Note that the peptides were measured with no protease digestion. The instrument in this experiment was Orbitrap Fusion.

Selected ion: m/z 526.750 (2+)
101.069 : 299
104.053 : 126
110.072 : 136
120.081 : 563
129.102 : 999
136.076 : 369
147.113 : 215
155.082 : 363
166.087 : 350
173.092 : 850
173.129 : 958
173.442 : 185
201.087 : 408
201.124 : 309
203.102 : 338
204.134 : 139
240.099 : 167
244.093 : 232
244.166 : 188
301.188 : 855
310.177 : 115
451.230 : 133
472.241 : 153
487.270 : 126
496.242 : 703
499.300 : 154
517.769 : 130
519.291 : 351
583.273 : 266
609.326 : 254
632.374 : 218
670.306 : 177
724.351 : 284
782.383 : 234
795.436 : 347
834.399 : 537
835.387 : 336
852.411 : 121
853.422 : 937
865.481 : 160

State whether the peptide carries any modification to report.
No modifications to list.

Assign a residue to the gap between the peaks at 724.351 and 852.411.
The separation is 128.060, consistent with glutamine (Q) at residue mass 128.059.

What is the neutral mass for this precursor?
The m/z less the proton mass (1.00728), all multiplied by 2, is 1051.485 Da.

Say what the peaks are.
166.087 -> y1 +F; 496.242 -> y4 +KDS; 609.326 -> y5 +I; 724.351 -> y6 +D; 852.411 -> y7 +Q; 201.087 -> b2 +AE; 834.399 -> y7-H2O; 835.387 -> y7-NH3; 173.092 -> a2; 472.241 -> int(DIKD); 120.081 -> imm. F

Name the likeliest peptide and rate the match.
{"AEQDIKDSF": "99%"}

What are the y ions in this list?
y1, y4, y5, y6 and y7.